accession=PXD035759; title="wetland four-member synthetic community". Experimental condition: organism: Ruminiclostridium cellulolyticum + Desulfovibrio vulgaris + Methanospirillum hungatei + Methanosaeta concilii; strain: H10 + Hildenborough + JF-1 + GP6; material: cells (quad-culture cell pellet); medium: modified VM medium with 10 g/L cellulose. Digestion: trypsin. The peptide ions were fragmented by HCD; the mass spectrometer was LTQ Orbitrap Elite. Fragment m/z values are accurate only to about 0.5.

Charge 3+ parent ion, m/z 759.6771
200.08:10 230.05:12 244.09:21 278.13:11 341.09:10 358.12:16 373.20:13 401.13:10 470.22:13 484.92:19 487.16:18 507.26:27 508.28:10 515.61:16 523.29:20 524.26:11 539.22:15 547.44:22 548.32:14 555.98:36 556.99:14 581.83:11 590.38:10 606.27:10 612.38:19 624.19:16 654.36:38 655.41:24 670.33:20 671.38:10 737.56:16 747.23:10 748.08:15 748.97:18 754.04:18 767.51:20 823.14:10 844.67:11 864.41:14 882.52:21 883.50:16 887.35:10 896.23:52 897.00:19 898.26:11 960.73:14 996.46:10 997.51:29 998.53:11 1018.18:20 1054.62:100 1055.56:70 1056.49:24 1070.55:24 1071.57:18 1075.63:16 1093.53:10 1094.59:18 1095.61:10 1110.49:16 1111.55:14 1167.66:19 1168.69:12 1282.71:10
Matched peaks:
| m/z | ion |
|---|---|
| 278.13 | y2+ +MK |
| 507.26 | y4+ +TQ |
| 654.36 | y5+ +F |
| 767.51 | y6+ +L |
| 882.52 | y7+ +D |
| 997.51 | y8+ +D |
| 1054.62 | y9+ +G |
| 1167.66 | y10+ +I |
| 896.23 | y15++ |
| 960.73 | y16++ +E |
| 244.09 | b3+ +AGD |
| 358.12 | b4+ +N |
| 487.16 | b5+ +E |
| 996.46 | b9+ |
| 1110.49 | b10+ +N |
| 555.98 | b10++ |
| 612.38 | b11++ +I |
| 470.22 | b5-NH3+ |
| 754.04 | precursor-H2O+++ |
| 508.28 | y4+ iso1 |
| 998.53 | y8+ iso1 |
| 1055.56 | y9+ iso1 |
| 1111.55 | b10+ iso1 |
| 1168.69 | y10+ iso1 |
Peptide matches:
- AGDNESM(+15.99)KFNIGDDLFTQMK - 0.99
Modified residues: oxidation on M7; Molecular formula: C96H149N25O35S2; Monoisotopic mass: 2276.0089 Da; From protein: Glucanase (Ccel_0732, B8I7V4); Protein positions: 297-316; Observed mass: 2276.009 Da